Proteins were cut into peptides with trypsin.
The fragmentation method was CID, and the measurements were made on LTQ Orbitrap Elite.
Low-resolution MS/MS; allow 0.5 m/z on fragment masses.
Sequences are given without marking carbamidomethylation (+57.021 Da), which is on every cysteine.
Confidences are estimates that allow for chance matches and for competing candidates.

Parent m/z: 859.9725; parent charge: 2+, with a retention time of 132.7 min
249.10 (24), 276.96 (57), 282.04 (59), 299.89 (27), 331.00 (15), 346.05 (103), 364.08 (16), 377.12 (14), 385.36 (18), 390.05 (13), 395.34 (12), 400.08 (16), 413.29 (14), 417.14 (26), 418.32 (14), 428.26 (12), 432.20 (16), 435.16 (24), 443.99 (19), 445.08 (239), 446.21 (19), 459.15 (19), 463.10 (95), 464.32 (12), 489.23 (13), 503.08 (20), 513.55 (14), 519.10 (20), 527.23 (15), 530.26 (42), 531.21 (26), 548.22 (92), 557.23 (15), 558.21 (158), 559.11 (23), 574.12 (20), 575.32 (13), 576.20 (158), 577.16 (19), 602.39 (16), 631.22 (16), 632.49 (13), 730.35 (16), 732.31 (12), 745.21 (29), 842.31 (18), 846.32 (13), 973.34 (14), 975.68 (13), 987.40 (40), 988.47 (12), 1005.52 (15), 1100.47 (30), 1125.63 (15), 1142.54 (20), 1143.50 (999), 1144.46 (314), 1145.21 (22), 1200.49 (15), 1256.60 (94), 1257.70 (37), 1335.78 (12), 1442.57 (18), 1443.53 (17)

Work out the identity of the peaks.
519.10 y5
1143.50 y11
1256.60 y12 +I
276.96 b2 +YL
463.10 b4 +SV
576.20 b5 +I
346.05 b3-H2O
445.08 b4-H2O
558.21 b5-H2O
249.10 a2
435.16 a4
548.22 a5
446.21 b4-H2O iso1
559.11 b5-H2O iso1
577.16 b5 iso1
1144.46 y11 iso1
1257.70 y12 iso1

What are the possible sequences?
YLSVIPAEDVIAATEK
Reliability: secure, 99%

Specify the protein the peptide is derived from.
Lipopolysaccharide heptosyltransferase 3 (waaQ, P25742), residues 314 to 329.